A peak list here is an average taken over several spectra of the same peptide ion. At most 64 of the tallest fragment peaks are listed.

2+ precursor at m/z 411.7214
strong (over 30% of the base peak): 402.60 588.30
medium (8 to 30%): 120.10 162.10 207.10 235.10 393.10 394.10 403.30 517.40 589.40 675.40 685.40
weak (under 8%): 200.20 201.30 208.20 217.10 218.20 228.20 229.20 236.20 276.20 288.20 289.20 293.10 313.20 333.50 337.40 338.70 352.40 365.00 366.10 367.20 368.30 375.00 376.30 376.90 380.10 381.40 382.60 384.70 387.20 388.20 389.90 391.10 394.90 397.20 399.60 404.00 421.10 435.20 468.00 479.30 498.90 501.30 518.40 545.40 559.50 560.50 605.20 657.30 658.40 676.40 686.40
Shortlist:
- FSADLAAK (99%)
Chemical formula: C37H59N9O12 | Share of listed intensity explained: 64% | Cleavages seen: 5 of 7 | Source protein: Putative glutathione S-transferase C1183.02 (SPCC1183.02, O74830) | Protein positions: 39-46 | Residues the ladder does not order: L5-A7
Labelled peaks: y_6 = 588.30 | parent-H2O²⁺ = 402.60 | y_7 = 675.40 | b_2 = 235.10 | a_2 = 207.10 | y_6 isotope = 589.40 | y_5 = 517.40 | b_7 = 676.40 | b_3-H2O = 288.20 | y_7-H2O = 657.30 | b_2-H2O = 217.10 | y_5 isotope = 518.40 | b_4 = 421.10

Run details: Source organism: Schizosaccharomyces pombe. Tandem mass spectra were obtained by CID. Fragment tolerance: 0.5 m/z.